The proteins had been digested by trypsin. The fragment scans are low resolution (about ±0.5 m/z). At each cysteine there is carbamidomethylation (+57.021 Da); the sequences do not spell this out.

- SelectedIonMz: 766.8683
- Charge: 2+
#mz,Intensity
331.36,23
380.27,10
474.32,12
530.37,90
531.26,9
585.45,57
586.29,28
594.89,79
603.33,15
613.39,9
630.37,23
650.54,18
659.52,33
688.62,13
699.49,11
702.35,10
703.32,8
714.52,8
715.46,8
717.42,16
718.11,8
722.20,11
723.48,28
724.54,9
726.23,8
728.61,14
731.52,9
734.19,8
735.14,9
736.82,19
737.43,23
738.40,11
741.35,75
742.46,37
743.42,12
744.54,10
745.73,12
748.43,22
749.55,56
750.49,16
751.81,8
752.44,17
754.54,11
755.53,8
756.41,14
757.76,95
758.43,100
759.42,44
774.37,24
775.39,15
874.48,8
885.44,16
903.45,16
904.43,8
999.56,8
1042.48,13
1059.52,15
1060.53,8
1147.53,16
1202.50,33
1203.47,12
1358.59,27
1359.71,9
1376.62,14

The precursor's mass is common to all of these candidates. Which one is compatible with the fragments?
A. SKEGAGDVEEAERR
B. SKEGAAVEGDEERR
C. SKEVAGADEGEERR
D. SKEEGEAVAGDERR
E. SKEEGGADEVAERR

E, that is, SKEEGGADEVAERR. Count the b and y ions that match: 10 for A, 8 for B, 8 for C, 12 for D and 15 for E.

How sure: 99%
Annotation: 757.76 p-H2O++, 530.37 y10++, 594.89 y11++, 759.42 y6, 1202.50 b12, 659.52 y12++, 723.48 y13++, 1358.59 b13, 774.37 b8, 630.37 y5, 331.36 y2, 885.44 b9-H2O, 903.45 b9, 1059.52 y10, 775.39 b8 iso1, 756.41 b8-H2O, 1042.48 y10-NH3, 1203.47 b12 iso1, 474.32 b4, 531.26 b5 or y4, 613.39 y5-NH3, 1359.71 b13 iso1, 904.43 b9 iso1, 874.48 y7, 1060.53 y10 iso1, 714.52 y13-H2O++